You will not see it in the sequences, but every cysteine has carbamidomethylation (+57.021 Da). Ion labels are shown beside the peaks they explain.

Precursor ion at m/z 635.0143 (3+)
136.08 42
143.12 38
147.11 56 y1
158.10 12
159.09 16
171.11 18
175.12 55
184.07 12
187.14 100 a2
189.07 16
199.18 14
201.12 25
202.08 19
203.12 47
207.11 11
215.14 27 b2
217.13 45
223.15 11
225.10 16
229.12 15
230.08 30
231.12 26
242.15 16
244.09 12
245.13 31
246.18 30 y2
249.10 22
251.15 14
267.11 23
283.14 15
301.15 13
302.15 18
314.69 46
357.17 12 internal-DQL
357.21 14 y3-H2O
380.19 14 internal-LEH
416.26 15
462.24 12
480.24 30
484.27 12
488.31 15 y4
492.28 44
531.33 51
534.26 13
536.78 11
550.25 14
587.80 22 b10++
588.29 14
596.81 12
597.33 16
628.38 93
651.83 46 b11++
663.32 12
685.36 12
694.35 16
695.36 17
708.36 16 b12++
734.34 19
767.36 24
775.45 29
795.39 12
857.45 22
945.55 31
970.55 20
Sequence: TLEHLQLSHDQLLEVK
Match confidence: fairly high
Modifications: none
Formula: C84H139N23O27
Theoretical neutral mass: 1902.0211 Da
Mass error: -0.0 ppm
Bond coverage: 6 of 15
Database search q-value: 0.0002
Species: Homo sapiens
Order taken from the database: T1-L2, E3-D10, L13-E14

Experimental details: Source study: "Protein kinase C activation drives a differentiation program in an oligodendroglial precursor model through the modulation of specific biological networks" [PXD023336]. Origin (species): Homo sapiens. Experimental condition: strain: MO3.13 oligodendroglial cell line; material: cells; treatment: untreated control; medium: DMEM high glucose with 10% FBS. Proteins were proteolysed with trypsin. Fragmentation was carried out by HCD, with Q Exactive as the instrument.